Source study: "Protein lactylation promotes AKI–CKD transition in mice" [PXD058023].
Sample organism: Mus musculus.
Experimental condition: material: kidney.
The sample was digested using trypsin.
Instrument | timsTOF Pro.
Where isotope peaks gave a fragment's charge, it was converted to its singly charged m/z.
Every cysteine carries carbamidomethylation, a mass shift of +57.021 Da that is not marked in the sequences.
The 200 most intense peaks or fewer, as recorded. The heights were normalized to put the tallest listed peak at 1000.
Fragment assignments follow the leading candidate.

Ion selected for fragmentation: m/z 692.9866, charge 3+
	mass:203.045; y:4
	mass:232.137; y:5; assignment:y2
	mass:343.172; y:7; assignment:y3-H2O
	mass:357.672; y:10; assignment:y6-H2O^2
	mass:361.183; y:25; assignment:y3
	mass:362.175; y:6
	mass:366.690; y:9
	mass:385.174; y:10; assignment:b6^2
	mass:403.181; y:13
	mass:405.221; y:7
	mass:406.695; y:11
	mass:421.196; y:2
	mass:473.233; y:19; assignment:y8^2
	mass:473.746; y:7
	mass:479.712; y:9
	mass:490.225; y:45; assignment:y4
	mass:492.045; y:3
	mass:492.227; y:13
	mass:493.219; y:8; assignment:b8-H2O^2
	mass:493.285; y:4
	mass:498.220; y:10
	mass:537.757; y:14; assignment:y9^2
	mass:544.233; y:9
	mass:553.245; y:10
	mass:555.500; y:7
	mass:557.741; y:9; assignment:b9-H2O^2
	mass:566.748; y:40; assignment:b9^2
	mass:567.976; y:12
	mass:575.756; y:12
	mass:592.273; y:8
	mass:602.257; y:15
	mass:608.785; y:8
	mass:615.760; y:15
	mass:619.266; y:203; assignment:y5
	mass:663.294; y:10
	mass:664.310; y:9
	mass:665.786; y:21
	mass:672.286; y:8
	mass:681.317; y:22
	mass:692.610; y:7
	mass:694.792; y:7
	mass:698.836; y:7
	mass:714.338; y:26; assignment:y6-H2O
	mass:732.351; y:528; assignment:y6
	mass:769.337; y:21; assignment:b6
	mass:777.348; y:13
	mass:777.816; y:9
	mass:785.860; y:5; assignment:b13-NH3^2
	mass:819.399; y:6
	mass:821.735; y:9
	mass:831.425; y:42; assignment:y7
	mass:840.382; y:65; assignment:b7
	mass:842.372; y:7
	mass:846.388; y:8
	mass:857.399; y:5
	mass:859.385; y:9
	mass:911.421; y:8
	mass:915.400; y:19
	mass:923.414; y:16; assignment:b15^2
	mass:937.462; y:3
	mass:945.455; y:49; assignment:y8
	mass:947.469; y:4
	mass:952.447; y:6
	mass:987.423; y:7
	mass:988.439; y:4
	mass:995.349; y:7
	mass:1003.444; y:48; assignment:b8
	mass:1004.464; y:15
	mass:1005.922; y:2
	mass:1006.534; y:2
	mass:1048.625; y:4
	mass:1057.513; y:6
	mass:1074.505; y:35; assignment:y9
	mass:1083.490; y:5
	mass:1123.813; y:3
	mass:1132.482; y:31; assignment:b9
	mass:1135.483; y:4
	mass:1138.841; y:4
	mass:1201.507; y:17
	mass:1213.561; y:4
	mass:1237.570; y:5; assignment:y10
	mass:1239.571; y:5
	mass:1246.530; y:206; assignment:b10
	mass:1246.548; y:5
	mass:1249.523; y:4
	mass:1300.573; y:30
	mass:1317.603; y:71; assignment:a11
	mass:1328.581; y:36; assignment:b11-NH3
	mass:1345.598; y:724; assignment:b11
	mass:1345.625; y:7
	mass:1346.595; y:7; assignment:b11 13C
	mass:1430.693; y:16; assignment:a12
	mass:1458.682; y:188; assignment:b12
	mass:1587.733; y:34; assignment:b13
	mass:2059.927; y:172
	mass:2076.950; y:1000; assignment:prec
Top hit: SSEHK[+86.0368]NAYENVLEEEGR
Reliability: strong
Modified residues: hydroxyisobutyrylation on K5; Chemical formula: C86H133N25O35; Monoisotopic mass: 2075.9396 Da; Mass error: -0.8 ppm; Share of listed intensity explained: 84%; Bond coverage: 10 of 16; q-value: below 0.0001; From protein: PDZK1-interacting protein 1 (Pdzk1ip1, Q9CQH0); Species: Mus musculus; Precursor neutral mass: 2075.938 Da